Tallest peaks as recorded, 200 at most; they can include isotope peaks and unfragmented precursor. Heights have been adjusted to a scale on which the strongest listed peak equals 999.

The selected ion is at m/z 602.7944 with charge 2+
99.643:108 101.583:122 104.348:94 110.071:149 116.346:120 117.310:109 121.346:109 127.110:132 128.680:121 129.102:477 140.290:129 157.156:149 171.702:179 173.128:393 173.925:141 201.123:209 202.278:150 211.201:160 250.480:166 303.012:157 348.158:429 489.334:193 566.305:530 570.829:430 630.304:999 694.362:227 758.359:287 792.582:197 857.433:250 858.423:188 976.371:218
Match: TVM[Oxidation]VQPNM[Oxidation]PR, 0.90
Error: +0.2 ppm; Backbone bonds with an ion: 4 of 9; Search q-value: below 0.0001
Peak identities:
ion	m/z
a2	173.128
b2	201.123
b3	348.158
y5-CH4SO	566.305
y5	630.304
y6-CH4SO	694.362
y6	758.359
y7	857.433

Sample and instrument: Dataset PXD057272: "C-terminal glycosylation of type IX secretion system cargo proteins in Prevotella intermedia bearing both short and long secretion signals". Sampled organism(s): Prevotella intermedia ATCC 25611 = DSM 20706. Conditions of this sample: strain: ATCC 25611; medium: brain-heart infusion and tryptic soy broth with hemin, vitamin K and cysteine; time: 24 h growth. Protease for the digest: trypsin. Source instrument: Orbitrap Fusion Lumos.